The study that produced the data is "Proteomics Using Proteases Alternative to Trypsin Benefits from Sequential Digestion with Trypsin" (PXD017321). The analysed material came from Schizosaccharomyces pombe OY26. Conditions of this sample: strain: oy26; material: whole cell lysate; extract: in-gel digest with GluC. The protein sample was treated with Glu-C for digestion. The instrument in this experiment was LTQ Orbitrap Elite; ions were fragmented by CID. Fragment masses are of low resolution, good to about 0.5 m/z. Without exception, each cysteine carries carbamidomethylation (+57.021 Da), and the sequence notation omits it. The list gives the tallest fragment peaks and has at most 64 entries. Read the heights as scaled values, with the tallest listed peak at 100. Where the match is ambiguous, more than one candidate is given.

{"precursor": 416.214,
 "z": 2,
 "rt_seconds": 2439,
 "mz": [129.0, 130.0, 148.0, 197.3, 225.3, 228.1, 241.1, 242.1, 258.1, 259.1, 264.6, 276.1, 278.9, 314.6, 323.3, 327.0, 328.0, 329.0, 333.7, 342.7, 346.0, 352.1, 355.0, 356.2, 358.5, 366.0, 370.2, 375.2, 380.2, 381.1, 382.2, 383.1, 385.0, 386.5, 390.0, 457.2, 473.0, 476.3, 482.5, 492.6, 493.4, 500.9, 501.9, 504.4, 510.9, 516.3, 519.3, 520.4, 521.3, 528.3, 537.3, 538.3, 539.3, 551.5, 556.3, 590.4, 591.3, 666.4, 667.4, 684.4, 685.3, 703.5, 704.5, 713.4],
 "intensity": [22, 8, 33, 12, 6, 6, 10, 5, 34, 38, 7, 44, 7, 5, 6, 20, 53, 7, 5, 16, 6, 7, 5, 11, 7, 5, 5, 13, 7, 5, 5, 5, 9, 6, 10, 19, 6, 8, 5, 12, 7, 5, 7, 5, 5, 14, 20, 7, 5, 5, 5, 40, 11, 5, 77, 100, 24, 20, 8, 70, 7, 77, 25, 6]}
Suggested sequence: VQQTVQE, 0.99
PTMs: none | Calculated mass: 830.4134 Da | Intensity explained: 40% | Cleavages seen: 5 of 6 | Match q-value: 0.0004 | Organism: Schizosaccharomyces pombe | Order taken from the database: V1-Q2
Peak labels:
y1: 148.0
y2: 276.1
y3: 375.2
y4: 476.3
b2: 228.1
b3: 356.2
b4: 457.2
b5: 556.3
b6: 684.4
y2-H2O: 258.1
y2-NH3: 259.1
b5-H2O: 538.3
b6-H2O: 666.4
a5: 528.3
b6 isotope: 685.3